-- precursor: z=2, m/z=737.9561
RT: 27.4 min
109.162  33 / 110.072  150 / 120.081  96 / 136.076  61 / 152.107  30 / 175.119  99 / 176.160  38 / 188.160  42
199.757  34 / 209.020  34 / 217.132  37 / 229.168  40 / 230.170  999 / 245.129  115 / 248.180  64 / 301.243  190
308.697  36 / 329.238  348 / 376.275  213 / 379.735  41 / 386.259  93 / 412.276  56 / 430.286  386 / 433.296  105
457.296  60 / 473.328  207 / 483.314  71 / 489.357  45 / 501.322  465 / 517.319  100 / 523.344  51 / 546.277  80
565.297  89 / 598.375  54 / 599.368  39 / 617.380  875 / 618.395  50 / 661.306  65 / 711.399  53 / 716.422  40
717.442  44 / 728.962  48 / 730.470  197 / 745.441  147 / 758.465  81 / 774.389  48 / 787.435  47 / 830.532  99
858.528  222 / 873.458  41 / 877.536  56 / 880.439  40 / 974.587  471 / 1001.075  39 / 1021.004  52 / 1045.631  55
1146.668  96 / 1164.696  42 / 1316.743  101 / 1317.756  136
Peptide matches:
1) [TMT6plex]-VTAPFLPSGK[TMT6plex] (firm, 99%)
Mods: a TMT 6/10/11-plex tag on the N-terminus and a TMT 6/10/11-plex tag on K10
Formula: C64[13C]8H117N13[15N]2O17
Theoretical neutral mass: 1473.8961 Da
Precursor error: +1.1 ppm
Share of listed intensity explained: 72%
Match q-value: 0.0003
From protein: Laminin subunit gamma 2 (LAMC2, A0A8V0Y9M6)
Neutral mass: 1473.898 Da
Stretches of unproven order: P7-S8
Peak labels: 376.28: y1, 433.30: y2, 617.38: y4, 730.47: y5, 877.54: y6, 974.59: y7, 1045.63: y8, 1146.67: y9, 329.24: b1, 430.29: b2, 501.32: b3, 598.38: b4, 745.44: b5, 858.53: b6, 599.37: y4-H2O, 412.28: b2-H2O, 483.31: b3-H2O, 301.24: a1, 473.33: a3, 830.53: a6, 217.13: int(PF-CO), 245.13: int(PF), 120.08: immonium F, 230.17: intact tag

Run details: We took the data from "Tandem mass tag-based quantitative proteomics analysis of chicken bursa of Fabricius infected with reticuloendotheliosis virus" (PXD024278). Biological source: Gallus gallus. Experimental condition: strain: specific-pathogen-free chicken; material: bursa of Fabricius; fraction: 5. Enzymatic digestion was performed using trypsin. Fragmentation: HCD; instrument: Q Exactive Plus.